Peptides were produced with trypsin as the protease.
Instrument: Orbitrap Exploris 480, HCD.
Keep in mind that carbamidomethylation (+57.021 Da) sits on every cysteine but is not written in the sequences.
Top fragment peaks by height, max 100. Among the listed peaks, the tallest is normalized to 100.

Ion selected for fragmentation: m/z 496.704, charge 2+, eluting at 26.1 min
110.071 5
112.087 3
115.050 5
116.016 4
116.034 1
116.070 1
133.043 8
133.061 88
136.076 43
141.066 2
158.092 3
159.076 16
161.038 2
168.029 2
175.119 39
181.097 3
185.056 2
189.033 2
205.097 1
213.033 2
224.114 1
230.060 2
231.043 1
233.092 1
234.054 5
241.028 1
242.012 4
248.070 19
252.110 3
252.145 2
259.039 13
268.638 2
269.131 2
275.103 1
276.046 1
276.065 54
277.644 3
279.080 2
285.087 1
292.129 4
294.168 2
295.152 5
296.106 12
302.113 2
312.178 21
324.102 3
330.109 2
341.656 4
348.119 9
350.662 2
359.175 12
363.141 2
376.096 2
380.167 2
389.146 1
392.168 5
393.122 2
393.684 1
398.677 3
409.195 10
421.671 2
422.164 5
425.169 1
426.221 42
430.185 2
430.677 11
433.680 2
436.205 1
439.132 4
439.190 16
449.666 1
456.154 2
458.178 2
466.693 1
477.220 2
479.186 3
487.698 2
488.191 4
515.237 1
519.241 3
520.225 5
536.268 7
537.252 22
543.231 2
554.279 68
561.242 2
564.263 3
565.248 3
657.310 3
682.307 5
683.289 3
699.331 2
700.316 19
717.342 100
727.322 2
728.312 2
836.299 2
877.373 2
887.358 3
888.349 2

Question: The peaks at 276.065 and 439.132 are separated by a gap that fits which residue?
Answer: Gap: 163.067 | Match: tyrosine (Y) | Residue mass: 163.063

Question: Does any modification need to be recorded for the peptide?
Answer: No modifications to list.

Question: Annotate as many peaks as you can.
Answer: 175.119 y1 +R; 312.178 y2 +H; 426.221 y3 +N; 554.279 y4 +Q; 277.644 y4(2+); 717.342 y5 +Y; 359.175 y5(2+); 877.373 y6 +C; 439.190 y6(2+); 276.065 b2 +DC; 439.132 b3 +Y; 158.092 y1-NH3; 294.168 y2-H2O; 295.152 y2-NH3; 409.195 y3-NH3; 536.268 y4-H2O; 537.252 y4-NH3; 269.131 y4-NH3(2+); 700.316 y5-NH3; 350.662 y5-NH3(2+); 430.677 y6-NH3(2+); 248.070 a2; 487.698 p-H2O(2+); 488.191 p-NH3(2+); 224.114 NH-CO internal; 252.110 NH internal; 292.129 YQ internal; 296.106 CY-CO internal; 324.102 CY internal; 380.167 QNH internal; 543.231 YQNH internal; 110.071 imm. H; 112.087 imm. R-NH3; 133.043 imm. C(cam); 136.076 imm. Y

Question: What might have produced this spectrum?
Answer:
1. DCYQNHR	99%

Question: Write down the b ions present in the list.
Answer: b2 and b3.

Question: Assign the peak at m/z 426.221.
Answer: m/z 426.221: y3, the last 3 residues (NHR), charge 1+.